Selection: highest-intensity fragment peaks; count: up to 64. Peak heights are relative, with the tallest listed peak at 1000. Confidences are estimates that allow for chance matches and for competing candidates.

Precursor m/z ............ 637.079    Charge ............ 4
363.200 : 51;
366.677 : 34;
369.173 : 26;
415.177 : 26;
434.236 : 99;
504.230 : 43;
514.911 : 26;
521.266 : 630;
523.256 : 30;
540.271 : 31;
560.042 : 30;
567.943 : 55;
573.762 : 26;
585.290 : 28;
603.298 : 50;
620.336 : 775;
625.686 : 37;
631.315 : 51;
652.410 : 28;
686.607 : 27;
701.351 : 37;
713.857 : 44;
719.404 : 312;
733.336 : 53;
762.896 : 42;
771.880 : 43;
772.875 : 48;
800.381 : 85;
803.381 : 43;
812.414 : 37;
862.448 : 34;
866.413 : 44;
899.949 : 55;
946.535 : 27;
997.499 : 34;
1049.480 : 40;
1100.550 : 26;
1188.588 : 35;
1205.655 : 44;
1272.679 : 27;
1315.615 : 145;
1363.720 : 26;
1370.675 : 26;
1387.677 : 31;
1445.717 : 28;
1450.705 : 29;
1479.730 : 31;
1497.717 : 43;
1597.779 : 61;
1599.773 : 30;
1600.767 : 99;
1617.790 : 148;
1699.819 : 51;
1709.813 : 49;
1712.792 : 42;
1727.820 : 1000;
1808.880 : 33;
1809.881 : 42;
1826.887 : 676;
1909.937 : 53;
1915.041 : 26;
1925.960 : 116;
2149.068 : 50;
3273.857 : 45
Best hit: TQHHVEAFVEHLNGQVVVSASTR (0.99)
Modifications: none
From protein: Large ribosomal subunit protein uL18m (Mrpl18, Q9CQL5)
Position in protein: 86-108
Measured neutral mass: 2544.287 Da
Residues whose order the peaks leave open: T1-H4, F8-H11, L12-N13, S21-R23
Ion assignments: y3 (363.200); b6++ (366.677); y4 (434.236); b4 (504.230); b13+++ (514.911); y5 (521.266); b5-H2O (585.290); b5 (603.298); y6 (620.336); y7 (719.404); b13++ (771.880); b14++ (800.381); b7 (803.381); y9 (946.535); b11 (1315.615); y14-NH3 (1479.730); b14 (1599.773); a15 (1699.819); b15-H2O (1709.813); b15 (1727.820); b16-H2O (1808.880); b16-NH3 (1809.881); b16 (1826.887); b17 (1925.960)

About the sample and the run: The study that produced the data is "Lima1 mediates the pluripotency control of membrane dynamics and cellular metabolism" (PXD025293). The sample under study is from Mus musculus. The study examines the role of Lima1 in mouse embryos and pluripotent stem cells, including its control by the naive pluripotency circuit and its function in membrane blebbing and mitochondrial energetics. This proteomics dataset identifies potential Lima1 interactors by proximity-dependent biotinylation followed by enrichment of biotinylated peptides. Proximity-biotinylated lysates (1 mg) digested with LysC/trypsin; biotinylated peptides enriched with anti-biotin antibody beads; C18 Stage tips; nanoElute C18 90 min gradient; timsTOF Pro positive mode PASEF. Sample conditions: treatment: proximity-dependent biotinylation of Lima1 interactors; extract: anti-biotin antibody enrichment of biotinylated peptides. Proteolysis: trypsin. Acquisition instrument: timsTOF Pro. The software merged each recognised isotope cluster into one peak at charge 1.